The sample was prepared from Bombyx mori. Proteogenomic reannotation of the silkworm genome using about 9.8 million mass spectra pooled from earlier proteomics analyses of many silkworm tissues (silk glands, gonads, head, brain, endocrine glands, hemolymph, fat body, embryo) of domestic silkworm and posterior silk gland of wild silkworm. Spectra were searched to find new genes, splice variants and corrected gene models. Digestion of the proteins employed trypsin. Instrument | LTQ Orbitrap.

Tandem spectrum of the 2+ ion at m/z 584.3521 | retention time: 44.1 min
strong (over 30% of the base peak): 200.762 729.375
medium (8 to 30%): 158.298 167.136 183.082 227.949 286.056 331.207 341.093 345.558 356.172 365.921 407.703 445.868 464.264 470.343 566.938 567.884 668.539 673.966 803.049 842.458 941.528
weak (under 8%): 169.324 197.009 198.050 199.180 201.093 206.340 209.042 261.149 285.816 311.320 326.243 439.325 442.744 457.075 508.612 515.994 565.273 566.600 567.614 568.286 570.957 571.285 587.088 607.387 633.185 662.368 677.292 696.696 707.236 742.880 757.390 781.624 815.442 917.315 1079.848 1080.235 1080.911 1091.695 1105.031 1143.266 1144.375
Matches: {"LLVLPIEGEGK": "90%"}
PTMs: none | Monoisotopic mass: 1166.6911 Da | Bond coverage: 3 of 10 | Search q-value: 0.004 | Organism: Bombyx mori
Identified fragments: a2 = 199.180; b3 = 326.243; b4 = 439.325; y7 = 729.375; y8 = 842.458; y9 = 941.528